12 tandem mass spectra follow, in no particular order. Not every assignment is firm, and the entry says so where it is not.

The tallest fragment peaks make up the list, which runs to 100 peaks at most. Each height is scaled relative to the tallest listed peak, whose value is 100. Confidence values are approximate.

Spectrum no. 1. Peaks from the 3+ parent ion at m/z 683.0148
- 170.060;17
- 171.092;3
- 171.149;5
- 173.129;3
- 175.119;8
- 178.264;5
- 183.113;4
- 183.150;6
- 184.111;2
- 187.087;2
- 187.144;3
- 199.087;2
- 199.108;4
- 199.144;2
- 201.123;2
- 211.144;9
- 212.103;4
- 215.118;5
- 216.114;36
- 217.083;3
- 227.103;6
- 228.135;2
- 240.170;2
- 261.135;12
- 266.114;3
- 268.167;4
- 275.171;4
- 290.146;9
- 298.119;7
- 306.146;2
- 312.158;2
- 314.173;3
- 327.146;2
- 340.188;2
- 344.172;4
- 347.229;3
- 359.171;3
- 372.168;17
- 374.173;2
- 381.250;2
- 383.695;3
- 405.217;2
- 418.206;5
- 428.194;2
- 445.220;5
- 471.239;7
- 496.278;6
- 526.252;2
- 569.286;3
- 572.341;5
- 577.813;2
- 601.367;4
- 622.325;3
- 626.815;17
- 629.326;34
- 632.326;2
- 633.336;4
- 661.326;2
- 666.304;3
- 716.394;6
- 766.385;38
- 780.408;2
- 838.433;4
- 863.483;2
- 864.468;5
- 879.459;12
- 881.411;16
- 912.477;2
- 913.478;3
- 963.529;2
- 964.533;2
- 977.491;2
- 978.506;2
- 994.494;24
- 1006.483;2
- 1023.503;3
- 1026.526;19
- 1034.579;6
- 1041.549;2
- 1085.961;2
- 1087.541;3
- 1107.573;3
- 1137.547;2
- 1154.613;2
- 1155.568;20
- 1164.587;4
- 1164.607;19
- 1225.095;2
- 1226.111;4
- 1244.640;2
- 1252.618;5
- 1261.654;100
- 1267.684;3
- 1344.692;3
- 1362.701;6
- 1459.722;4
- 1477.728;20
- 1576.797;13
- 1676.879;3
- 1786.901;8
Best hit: (+57.02)-WQVVDTPGILDHPLEDR - moderate
Explained peaks: y1 (175.119) | y2 (290.146) | y5 (629.326) | y6 (766.385) | y6^2 (383.695) | y7 (881.411) | y8 (994.494) | y9 (1107.573) | y10 (1164.607) | y11 (1261.654) | y12 (1362.701) | y13 (1477.728) | y14 (1576.797) | y15^2 (838.433) | b2 (372.168) | b3 (471.239) | y11-H2O^2 (622.325) | y12-H2O (1344.692) | y13-H2O (1459.722) | y16-NH3 (1786.901) | a1 (216.114) | a2 (344.172) | int VV-CO (171.149) | int PL-CO (183.150) | int TP (199.108) | int VV (199.144) | int PL (211.144) | int DT (217.083) | int QV (228.135) | int PGI (268.167) | int VVD (314.173) | int PLE (340.188) | int PGIL (381.250) | int PGILD (496.278) | int PGILDH (633.336)

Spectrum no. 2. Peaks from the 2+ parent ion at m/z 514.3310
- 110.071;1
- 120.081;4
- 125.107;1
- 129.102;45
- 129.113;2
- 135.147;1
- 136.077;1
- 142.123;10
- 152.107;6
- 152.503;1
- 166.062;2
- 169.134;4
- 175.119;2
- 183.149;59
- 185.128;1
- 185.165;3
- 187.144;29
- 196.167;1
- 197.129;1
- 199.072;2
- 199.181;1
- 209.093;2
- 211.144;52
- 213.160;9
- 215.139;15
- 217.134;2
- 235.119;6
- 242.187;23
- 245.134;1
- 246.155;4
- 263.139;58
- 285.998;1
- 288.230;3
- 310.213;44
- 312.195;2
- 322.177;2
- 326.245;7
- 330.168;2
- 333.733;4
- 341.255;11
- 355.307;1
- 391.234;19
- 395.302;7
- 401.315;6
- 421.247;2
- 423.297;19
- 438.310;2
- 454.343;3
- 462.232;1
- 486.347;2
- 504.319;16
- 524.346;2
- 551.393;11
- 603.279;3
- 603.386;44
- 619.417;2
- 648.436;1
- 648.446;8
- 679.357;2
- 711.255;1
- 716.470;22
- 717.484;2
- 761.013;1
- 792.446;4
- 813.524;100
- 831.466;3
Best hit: LTPLVLKPF - very high
Modifications: none
Termini: one end was not made by the enzyme
Residues the ladder does not order: L1-T2, P8-F9
Explained peaks: y2 (263.139) | y3 (391.234) | y4 (504.319) | y5 (603.386) | y6 (716.470) | y7 (813.524) | b2 (215.139) | b3 (312.195) | b5 (524.346) | b2-H2O (197.129) | b6-H2O (619.417) | a2 (187.144) | int PL-CO (183.149) | int LV-CO (185.165) | int PL (211.144) | int LV (213.160) | int LK (242.187) | int PLV (310.213) | int LVL (326.245) | int VLK (341.255) | int PLVL (423.297) | int VLKP (438.310) | int LVLK (454.343) | int PLVLK (551.393) | int PLVLKP (648.446) | immonium F (120.081)

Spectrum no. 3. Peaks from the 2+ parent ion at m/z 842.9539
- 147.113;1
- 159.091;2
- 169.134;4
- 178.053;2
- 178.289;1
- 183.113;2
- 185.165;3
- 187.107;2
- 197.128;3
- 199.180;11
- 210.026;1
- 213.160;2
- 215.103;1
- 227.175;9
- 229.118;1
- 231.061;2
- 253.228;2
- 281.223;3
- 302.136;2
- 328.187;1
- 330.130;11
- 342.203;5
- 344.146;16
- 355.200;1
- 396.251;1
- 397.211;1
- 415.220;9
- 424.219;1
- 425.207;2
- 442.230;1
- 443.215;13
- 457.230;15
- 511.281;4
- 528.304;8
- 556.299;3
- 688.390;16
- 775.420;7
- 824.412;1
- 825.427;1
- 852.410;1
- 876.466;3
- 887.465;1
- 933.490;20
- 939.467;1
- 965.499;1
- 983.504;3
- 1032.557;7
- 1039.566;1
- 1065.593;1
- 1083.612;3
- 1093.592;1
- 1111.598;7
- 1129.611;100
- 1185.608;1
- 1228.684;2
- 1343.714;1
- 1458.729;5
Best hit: ILDDVPVGTSPTT(+27.99)TLK - very low or ILDDVPVGTSPTTT(+27.99)LK - very low or ILDDVPVGTSPT(+27.99)TTLK - very low
The site of the modification is ambiguous.
Explained peaks under the best match: y1 (147.113) | y6 (688.390) | y7 (775.420) | y8 (876.466) | y9 (933.490) | y10 (1032.557) | y11 (1129.611) | y12 (1228.684) | y13 (1343.714) | y14 (1458.729) | b2 (227.175) | b3 (342.203) | b4 (457.230) | b5 (556.299) | y11-H2O (1111.598) | a2 (199.180) | a5 (528.304) | int VP-CO (169.134) | int DV-CO (187.107) | int VP (197.128) | int DV (215.103) | int LD (229.118) | int DD (231.061) | int DDV (330.130) | int LDD (344.146) | int PVGT (355.200) | int PVGTS (442.230) | int LDDV (443.215)

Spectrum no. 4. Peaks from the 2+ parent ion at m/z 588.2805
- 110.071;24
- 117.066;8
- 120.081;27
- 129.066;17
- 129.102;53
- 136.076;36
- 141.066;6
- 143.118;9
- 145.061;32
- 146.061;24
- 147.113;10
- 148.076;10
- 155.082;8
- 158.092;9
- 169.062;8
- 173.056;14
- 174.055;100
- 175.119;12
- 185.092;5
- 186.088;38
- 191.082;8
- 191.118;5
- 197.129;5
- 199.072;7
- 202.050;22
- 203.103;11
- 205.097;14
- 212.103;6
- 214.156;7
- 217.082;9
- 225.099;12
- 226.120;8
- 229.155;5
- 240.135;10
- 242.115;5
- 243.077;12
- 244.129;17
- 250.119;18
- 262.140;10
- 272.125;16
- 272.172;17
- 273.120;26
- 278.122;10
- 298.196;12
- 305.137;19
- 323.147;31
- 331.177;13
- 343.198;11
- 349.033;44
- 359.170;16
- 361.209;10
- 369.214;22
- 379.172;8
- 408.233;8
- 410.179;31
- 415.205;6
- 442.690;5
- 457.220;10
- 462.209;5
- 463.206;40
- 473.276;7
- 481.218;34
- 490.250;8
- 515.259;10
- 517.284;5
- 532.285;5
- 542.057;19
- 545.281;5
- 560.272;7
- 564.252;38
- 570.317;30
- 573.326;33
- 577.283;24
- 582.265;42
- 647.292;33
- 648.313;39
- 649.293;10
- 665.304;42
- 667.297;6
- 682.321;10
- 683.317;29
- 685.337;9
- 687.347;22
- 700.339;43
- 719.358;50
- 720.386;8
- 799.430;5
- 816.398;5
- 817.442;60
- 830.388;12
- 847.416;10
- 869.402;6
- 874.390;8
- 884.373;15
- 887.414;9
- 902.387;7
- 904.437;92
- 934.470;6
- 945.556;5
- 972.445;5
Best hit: DGVGQAASEVS(+27.99)K - high
Modifications: formylation on S11
Residues the ladder does not order: D1-G2
Explained peaks: y1 (147.113) | y2 (262.140) | y3 (361.209) | y4 (490.250) | y5 (577.283) | y7 (719.358) | y8 (847.416) | y9 (904.437) | b2 (173.056) | b3 (272.125) | y1-H2O (129.102) | y3-H2O (343.198) | y8-NH3 (830.388) | y8-H2O^2 (415.205) | y9-NH3 (887.414) | a2 (145.061) | a3 (244.129)

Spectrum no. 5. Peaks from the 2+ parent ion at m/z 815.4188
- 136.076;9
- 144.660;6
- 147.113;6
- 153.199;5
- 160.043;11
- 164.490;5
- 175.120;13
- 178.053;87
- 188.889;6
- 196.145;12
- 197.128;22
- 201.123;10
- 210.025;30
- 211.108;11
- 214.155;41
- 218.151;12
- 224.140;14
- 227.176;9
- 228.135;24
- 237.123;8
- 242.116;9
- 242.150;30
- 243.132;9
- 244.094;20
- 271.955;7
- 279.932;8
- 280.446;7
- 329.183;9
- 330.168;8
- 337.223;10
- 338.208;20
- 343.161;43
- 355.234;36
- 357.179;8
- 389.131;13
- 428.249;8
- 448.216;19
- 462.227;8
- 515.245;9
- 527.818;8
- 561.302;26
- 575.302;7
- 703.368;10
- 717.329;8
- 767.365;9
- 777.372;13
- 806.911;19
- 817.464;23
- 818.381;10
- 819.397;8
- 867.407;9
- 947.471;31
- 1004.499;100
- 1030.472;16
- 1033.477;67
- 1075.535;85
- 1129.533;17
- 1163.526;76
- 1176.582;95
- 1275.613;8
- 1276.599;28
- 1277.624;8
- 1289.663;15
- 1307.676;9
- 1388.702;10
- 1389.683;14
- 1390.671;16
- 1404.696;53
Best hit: QLLLESQS(+27.99)QLDEAK - moderate or QLLLES(+27.99)QSQLDEAK - very low
The site of the modification is ambiguous.
Explained peaks under the best match: y1 (147.113) | y2 (218.151) | y4 (462.227) | y5 (575.302) | y6 (703.368) | y7 (818.381) | y9 (1033.477) | y11 (1275.613) | y12 (1388.702) | b2 (242.150) | b3 (355.234) | y2-NH3 (201.123) | y3-H2O (329.183) | y3-NH3 (330.168) | b2-H2O (224.140) | b3-H2O (337.223) | b3-NH3 (338.208) | a2 (214.155) | p-NH3^2 (806.911) | int S(+27.99)QL (357.179)

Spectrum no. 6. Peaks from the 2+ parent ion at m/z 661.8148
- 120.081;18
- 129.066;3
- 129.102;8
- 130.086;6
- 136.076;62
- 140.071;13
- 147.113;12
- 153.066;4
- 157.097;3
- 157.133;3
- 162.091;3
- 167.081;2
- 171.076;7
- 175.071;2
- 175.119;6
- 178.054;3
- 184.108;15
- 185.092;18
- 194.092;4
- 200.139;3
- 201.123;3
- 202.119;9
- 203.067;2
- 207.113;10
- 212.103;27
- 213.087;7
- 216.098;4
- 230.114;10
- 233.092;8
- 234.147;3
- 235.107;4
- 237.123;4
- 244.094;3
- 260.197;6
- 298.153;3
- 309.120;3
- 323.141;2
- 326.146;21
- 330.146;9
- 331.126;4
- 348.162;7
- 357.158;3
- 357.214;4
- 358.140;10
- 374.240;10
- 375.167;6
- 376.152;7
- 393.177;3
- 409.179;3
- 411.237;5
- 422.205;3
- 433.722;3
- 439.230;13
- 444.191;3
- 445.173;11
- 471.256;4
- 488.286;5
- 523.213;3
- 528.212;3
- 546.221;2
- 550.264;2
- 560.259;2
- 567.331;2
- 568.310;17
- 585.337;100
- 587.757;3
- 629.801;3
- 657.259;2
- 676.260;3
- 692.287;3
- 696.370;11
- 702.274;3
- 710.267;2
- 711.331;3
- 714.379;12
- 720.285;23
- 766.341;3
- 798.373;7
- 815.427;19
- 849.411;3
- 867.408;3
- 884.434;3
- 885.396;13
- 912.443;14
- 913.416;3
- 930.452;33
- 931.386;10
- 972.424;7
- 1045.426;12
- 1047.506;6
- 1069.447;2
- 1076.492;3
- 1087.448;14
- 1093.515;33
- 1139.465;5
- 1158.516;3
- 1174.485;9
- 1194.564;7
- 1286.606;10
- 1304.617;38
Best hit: QTYS(+27.99)TEPNNLK - high
Modifications: formylation on S4
Residues the ladder does not order: none
Explained peaks: y1 (147.113) | y2 (260.197) | y3 (374.240) | y4 (488.286) | y5 (585.337) | y6 (714.379) | y7 (815.427) | y8 (930.452) | y9 (1093.515) | y10 (1194.564) | b2 (230.114) | b3 (393.177) | y1-H2O (129.102) | y1-NH3 (130.086) | y3-NH3 (357.214) | y4-NH3 (471.256) | y5-NH3 (568.310) | y6-H2O (696.370) | y8-H2O (912.443) | y9-NH3 (1076.492) | b2-H2O (212.103) | b2-NH3 (213.087) | b3-H2O (375.167) | b3-NH3 (376.152) | b6-H2O (720.285) | b8-H2O (931.386) | b9-H2O (1045.426) | b10-H2O (1158.516) | a2 (202.119) | int PNN (326.146) | int PNNL (439.230) | immonium Y (136.076)

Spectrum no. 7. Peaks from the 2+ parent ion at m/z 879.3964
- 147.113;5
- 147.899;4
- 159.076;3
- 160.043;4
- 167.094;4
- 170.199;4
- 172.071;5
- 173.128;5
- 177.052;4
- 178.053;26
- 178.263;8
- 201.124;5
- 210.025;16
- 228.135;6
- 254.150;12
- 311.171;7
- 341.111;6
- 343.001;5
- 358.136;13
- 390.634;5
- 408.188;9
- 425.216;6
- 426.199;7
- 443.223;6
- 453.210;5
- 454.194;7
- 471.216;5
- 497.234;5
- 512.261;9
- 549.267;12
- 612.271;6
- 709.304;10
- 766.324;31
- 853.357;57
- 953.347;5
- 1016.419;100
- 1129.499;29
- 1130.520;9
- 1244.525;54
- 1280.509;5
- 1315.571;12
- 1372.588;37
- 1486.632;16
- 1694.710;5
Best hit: ASLNGADIYSGC(+57.02)C(+57.02)T(+27.99)LK - high
Modifications: carbamidomethylation on C12, carbamidomethylation on C13 and formylation on T14
Residues the ladder does not order: A1-S2, C13-L15
Explained peaks: y1 (147.113) | y4 (549.267) | y5 (709.304) | y6 (766.324) | y7 (853.357) | y8 (1016.419) | y9 (1129.499) | y10 (1244.525) | y11 (1315.571) | y12 (1372.588) | y13 (1486.632) | b2 (159.076) | b5 (443.223) | b3-H2O (254.150) | b5-H2O (425.216) | b5-NH3 (426.199) | b6-NH3 (497.234) | b7-NH3 (612.271) | int NG (172.071) | int SL-CO (173.128) | int SL (201.124) | int LN (228.135) | int NGAD (358.136)

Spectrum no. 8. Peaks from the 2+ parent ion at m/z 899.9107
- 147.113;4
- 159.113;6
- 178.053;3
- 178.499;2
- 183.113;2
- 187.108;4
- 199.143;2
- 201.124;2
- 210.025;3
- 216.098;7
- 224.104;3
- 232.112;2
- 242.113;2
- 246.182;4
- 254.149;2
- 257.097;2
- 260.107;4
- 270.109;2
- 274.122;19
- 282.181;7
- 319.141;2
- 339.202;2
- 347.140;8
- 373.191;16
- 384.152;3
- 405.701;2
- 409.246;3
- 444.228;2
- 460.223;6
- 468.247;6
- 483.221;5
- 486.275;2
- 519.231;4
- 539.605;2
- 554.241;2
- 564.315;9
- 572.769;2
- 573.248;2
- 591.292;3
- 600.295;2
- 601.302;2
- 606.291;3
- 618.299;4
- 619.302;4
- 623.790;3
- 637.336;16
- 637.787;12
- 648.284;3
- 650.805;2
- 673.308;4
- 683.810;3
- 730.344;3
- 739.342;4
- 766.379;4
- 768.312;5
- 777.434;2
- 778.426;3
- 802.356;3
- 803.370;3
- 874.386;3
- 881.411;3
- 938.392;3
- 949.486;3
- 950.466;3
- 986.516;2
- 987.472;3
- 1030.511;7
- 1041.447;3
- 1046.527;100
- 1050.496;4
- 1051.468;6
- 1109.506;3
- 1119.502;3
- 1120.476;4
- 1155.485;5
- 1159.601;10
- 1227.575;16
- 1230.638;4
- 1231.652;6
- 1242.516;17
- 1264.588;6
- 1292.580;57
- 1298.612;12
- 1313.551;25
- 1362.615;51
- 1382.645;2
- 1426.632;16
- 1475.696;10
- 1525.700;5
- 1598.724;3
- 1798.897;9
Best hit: LC(+57.02)VLASNC(+57.02)DEPMYVK - very high
Modifications: carbamidomethylation on C2 and carbamidomethylation on C8
Termini: one end was not made by the enzyme
Residues the ladder does not order: L1-C2, P11-M12
Explained peaks: y1 (147.113) | y2 (246.182) | y3 (409.246) | y5 (637.336) | y6 (766.379) | y7 (881.411) | y8 (1041.447) | y9 (1155.485) | y10 (1242.516) | y11 (1313.551) | y12 (1426.632) | y13 (1525.700) | b2 (274.122) | b3 (373.191) | b4 (486.275) | y11-H2O^2 (648.284) | int C(+57.02)VLA (444.228)

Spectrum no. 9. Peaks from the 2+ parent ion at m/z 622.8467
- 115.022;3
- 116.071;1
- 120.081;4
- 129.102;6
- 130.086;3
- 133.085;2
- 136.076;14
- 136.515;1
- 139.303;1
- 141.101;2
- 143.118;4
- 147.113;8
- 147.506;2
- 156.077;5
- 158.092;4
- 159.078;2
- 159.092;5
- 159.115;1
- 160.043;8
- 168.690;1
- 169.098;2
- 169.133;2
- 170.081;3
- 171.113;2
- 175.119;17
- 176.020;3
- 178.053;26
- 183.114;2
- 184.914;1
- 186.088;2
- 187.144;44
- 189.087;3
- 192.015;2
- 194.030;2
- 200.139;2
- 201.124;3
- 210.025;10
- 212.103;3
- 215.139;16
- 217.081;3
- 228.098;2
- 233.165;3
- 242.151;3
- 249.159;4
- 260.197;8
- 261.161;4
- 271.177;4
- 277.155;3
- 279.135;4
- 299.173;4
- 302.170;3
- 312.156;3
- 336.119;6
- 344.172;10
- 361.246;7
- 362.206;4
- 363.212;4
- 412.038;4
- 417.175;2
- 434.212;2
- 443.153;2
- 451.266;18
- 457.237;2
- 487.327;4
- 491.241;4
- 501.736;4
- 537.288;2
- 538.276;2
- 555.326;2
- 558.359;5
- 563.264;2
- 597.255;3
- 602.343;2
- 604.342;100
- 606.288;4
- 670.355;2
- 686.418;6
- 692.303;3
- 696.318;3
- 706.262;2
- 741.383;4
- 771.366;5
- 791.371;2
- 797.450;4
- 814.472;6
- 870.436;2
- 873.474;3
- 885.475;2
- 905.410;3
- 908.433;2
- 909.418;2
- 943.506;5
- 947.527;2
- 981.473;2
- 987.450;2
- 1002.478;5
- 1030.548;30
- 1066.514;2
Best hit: TLSEQQANLIK - very high
Modifications: none
Termini: one end was not made by the enzyme
Residues the ladder does not order: T1-L2, N8-L9
Explained peaks: y1 (147.113) | y2 (260.197) | y4 (487.327) | y5 (558.359) | y6 (686.418) | y7 (814.472) | y8 (943.506) | y9 (1030.548) | b2 (215.139) | b3 (302.170) | y1-H2O (129.102) | y1-NH3 (130.086) | y7-NH3 (797.450) | a2 (187.144) | int ANL (299.173)

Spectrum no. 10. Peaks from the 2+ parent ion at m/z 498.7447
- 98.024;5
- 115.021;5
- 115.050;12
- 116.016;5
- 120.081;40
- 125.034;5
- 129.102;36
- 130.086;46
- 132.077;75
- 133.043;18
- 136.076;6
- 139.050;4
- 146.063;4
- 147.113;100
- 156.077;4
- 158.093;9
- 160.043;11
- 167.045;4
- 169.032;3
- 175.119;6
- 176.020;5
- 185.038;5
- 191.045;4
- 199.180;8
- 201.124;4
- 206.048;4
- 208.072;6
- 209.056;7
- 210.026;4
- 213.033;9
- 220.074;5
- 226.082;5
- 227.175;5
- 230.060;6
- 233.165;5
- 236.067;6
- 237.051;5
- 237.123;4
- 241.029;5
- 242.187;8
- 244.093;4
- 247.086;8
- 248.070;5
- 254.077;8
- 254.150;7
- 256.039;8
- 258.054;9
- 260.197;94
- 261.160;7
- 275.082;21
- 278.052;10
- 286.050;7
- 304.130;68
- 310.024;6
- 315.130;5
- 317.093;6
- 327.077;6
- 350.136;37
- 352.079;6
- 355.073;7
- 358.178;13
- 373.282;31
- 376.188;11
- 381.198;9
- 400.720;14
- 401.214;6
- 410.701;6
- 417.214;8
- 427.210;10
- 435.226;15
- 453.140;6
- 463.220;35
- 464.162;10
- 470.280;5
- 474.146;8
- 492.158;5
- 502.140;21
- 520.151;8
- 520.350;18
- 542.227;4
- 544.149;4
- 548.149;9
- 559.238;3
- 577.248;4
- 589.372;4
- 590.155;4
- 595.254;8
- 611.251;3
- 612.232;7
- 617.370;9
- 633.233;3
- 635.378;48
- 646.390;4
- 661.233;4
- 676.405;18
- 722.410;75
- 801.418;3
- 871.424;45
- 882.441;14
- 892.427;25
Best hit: NC(+57.02)SS(+27.99)FLIK - high
Modifications: carbamidomethylation on C2 and formylation on S4
Residues the ladder does not order: none
Explained peaks: y1 (147.113) | y2 (260.197) | y3 (373.282) | y4 (520.350) | y5 (635.378) | y6 (722.410) | y7 (882.441) | b2 (275.082) | y1-H2O (129.102) | y1-NH3 (130.086) | y2-H2O (242.187) | y5-H2O (617.370) | b2-NH3 (258.054) | a2 (247.086) | int SS(+27.99)F (350.136) | int S(+27.99)FL-H2O (358.178) | int S(+27.99)FL (376.188) | int SS(+27.99)FL (463.220) | immonium F (120.081) | immonium C(cam) (133.043)

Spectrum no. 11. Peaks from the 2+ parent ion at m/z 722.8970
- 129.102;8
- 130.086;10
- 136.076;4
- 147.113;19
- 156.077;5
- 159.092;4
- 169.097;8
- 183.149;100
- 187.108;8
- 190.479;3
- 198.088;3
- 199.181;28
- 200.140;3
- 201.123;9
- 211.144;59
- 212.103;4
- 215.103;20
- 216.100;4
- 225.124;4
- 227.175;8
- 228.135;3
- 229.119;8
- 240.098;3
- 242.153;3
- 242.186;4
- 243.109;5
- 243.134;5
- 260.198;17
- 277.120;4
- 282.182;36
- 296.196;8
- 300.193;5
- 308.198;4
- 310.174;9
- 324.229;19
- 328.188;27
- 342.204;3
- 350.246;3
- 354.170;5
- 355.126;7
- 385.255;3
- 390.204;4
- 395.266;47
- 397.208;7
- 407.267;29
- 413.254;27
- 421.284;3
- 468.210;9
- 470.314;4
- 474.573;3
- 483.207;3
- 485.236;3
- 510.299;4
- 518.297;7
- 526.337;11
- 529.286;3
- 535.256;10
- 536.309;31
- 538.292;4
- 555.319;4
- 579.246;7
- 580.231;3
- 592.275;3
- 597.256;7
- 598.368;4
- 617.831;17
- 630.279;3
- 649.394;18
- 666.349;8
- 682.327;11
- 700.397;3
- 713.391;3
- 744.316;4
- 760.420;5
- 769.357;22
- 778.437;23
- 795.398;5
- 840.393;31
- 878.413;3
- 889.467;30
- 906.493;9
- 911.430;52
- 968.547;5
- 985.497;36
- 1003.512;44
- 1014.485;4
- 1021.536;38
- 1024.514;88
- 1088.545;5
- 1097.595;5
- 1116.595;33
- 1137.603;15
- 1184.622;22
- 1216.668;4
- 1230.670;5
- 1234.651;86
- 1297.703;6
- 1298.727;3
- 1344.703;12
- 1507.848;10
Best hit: PIPILAASFC(+57.02)LDK - high or PIPILAASFC(+57.02)DLK - very low
These differ by one swap of neighbours.
Modifications: carbamidomethylation on C10
Residues the ladder does not order: P1-I2, C10-D12
Explained peaks under the best match: y1 (147.113) | y4 (535.256) | y5 (682.327) | y6 (769.357) | y7 (840.393) | y8 (911.430) | y9 (1024.514) | y10 (1137.603) | y11 (1234.651) | y11^2 (617.831) | b2 (211.144) | b3 (308.198) | b4 (421.284) | y1-H2O (129.102) | y1-NH3 (130.086) | a2 (183.149) | int IPI (324.229) | int PILA (395.266)

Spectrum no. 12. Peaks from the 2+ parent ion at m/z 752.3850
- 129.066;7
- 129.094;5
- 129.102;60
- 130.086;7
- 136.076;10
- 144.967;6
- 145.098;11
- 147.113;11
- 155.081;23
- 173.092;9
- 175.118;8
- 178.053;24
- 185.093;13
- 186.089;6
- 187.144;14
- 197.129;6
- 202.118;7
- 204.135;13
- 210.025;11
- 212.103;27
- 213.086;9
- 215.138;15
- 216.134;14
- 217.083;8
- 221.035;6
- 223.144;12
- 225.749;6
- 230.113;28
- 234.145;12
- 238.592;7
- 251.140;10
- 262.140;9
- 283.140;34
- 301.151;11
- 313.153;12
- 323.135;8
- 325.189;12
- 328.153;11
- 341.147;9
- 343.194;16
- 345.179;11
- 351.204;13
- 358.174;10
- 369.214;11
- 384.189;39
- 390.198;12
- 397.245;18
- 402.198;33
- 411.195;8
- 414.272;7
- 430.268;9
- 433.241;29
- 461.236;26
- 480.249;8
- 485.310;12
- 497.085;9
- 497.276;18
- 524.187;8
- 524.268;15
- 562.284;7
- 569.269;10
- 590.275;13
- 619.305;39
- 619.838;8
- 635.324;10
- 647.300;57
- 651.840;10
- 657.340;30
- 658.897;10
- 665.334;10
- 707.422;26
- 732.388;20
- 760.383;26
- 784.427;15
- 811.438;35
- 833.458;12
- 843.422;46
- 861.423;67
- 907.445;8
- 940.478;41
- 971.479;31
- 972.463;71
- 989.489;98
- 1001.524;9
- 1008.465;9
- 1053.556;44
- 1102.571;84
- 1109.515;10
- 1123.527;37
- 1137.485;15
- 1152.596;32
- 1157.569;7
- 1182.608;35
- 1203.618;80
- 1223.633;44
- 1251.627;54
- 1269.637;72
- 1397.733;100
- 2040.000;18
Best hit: ATQTLQT(+27.99)LGEAQSK - low or ATQTLQTLGEAQS(+27.99)K - very low
The site of the modification is ambiguous.
Explained peaks under the best match: y1 (147.113) | y2 (234.145) | y4 (433.241) | y5 (562.284) | y6 (619.305) | y7 (732.388) | y8 (861.423) | y9 (989.489) | y10 (1102.571) | y11 (1203.618) | b2 (173.092) | b3 (301.151) | b4 (402.198) | y1-H2O (129.102) | y1-NH3 (130.086) | y2-H2O (216.134) | y3-NH3 (345.179) | y8-H2O (843.422) | y9-H2O (971.479) | y9-NH3 (972.463) | y12-H2O^2 (657.340) | b2-H2O (155.081) | b3-H2O (283.140) | b4-H2O (384.189) | b5-H2O (497.276) | a2 (145.098) | int QTL-H2O (325.189) | int QTL (343.194)

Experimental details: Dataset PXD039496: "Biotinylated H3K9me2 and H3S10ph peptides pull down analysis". Sample species: Mus musculus. The peptides result from digestion with trypsin. The mass spectrometer was Orbitrap Fusion Lumos. Fragment peaks have been charge-reduced to 1+ wherever their charge could be determined.